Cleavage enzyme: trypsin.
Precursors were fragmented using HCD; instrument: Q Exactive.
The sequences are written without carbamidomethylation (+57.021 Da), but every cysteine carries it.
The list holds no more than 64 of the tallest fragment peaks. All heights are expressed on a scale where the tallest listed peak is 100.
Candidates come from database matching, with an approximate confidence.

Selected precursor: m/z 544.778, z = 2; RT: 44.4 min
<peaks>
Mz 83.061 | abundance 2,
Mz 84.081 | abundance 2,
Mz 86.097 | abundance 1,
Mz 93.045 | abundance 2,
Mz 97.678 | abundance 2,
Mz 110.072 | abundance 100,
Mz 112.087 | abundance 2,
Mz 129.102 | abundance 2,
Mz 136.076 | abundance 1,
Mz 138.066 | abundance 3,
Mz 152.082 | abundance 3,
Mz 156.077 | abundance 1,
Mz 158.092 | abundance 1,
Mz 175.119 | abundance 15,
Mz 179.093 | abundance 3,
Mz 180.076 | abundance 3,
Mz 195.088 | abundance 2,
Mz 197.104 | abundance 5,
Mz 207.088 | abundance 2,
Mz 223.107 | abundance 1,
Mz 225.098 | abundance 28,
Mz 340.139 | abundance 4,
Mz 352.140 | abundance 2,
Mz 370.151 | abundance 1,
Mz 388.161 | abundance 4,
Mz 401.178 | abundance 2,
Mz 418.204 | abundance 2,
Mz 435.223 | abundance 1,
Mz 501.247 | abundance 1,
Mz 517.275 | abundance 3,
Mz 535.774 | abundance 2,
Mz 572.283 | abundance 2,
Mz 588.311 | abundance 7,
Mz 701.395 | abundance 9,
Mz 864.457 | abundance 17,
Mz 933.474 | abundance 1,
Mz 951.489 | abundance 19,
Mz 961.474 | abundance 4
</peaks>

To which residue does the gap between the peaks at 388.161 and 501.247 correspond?
Taking the difference yields 113.086, in agreement with leucine or isoleucine (L/I), residue mass 113.084.

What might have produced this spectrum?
{"HSYLAVQDR": "99%"}

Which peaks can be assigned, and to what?
| m/z | ion |
|---|---|
| 175.119 | y1 |
| 418.204 | y3 |
| 517.275 | y4 |
| 588.311 | y5 |
| 701.395 | y6 |
| 864.457 | y7 |
| 951.489 | y8 |
| 225.098 | b2 |
| 388.161 | b3 |
| 501.247 | b4 |
| 572.283 | b5 |
| 158.092 | y1-NH3 |
| 401.178 | y3-NH3 |
| 933.474 | y8-H2O |
| 207.088 | b2-H2O |
| 370.151 | b3-H2O |
| 197.104 | a2 |
| 535.774 | p-H2O(2+) |
| 435.223 | internal SYLA |
| 86.097 | imm. L/I |
| 110.072 | imm. H |
| 112.087 | imm. R-NH3 |
| 136.076 | imm. Y |

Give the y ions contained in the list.
y1, y3, y4, y5, y6, y7 and y8.

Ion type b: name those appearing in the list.
b2, b3, b4 and b5.

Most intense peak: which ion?
For m/z 110.072, the assignment is imm. H: the immonium ion of histidine.

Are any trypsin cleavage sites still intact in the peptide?
None present.